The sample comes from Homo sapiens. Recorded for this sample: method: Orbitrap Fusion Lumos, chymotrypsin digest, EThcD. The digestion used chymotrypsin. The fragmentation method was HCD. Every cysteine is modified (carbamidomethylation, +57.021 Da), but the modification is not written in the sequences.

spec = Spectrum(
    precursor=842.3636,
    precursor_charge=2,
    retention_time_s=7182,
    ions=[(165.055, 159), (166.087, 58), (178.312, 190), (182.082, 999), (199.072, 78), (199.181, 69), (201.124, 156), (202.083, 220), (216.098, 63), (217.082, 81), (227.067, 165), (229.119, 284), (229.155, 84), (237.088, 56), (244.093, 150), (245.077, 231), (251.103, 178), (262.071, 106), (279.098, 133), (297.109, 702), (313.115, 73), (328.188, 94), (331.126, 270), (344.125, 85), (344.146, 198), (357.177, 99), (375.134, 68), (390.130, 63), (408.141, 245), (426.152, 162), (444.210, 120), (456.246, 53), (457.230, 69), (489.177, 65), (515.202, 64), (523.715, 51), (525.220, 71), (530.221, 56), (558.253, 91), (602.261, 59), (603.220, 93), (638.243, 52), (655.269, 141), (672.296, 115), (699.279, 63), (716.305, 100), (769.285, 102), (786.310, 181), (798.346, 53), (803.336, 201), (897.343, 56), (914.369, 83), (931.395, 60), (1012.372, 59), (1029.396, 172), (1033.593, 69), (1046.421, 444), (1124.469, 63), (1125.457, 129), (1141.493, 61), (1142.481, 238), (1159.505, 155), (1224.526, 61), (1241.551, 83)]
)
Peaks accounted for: y1 +Y (182.082); y2 +D (297.109); y3 +E (426.152); y4 +V (525.220); b2 +NS (202.083); b3 +E (331.126); b4 +L (444.210); b5 +N (558.253); b6 +N (672.296); b7 +M (803.336); b8 +Q (931.395); b9 +D (1046.421); b10 +L (1159.505); y2-18 (279.098); y3-18 (408.141); b3-18 (313.115); b6-17 (655.269); b7-17 (786.310); b8-17 (914.369); b9-17 (1029.396); b10-18 (1141.493); b10-17 (1142.481); b11-17 (1241.551); SE-18 internal (199.072); DL-28 internal (201.124); QD-28 internal (216.098); SE internal (217.082); ED-18 internal (227.067); DL internal (229.119); QD internal (244.093); ED internal (245.077); DLV internal (328.188); VED internal (344.146); ELN internal (357.177); MQD internal (375.134); QDLV internal (456.246); DLVE internal (457.230); NMQD internal (489.177)
Rank 1: NSELNNMQDLVEDY
Reliability: almost certain
Competing matches: -
Matched intensity: 76%; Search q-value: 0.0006; Organism: Homo sapiens; Precursor neutral mass: 1682.713 Da; Cleavage: one end was not made by the enzyme; Residues whose order the peaks leave open: N1-S2